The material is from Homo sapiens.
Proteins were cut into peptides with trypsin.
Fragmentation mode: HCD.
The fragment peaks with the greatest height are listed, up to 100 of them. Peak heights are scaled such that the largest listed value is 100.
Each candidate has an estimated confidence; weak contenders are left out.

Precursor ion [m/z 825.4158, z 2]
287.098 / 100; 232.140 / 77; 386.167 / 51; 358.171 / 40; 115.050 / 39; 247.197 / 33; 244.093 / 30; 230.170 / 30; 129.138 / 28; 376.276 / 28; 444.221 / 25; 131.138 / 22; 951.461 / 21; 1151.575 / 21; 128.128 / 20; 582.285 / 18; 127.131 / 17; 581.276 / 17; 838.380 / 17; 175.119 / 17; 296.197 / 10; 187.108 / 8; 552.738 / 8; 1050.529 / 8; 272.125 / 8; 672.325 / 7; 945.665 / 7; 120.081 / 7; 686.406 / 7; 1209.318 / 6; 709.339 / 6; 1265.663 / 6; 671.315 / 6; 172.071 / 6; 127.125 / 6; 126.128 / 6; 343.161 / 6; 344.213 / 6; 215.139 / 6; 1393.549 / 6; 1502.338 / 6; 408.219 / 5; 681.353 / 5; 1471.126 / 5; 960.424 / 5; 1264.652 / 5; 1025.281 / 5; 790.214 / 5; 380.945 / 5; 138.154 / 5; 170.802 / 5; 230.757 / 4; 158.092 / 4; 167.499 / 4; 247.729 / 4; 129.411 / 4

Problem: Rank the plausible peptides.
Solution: [Carbamyl]-AGDVITVLEQHPDGR, probability 99%

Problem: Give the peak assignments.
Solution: 115.050 is b1 | 158.092 is y1-NH3 | 172.071 is b2 | 175.119 is y1 | 215.139 is IT internal | 232.140 is y2 | 272.125 is GDV internal | 287.098 is b3 | 358.171 is a4 | 386.167 is b4 | 444.221 is y4 | 581.276 is y5 | 582.285 is b6-H2O | 681.353 is b7-H2O | 709.339 is y6 | 838.380 is y7 | 951.461 is y8 | 1050.529 is y9 | 1151.575 is y10 | 1264.652 is y11 | 1265.663 is y11 isotope

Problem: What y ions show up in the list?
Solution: y1, y2, y4, y5, y6, y7, y8, y9, y10 and y11.

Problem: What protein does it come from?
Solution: Caskin-2 (CASKIN2, Q8WXE0), residues 305 to 319.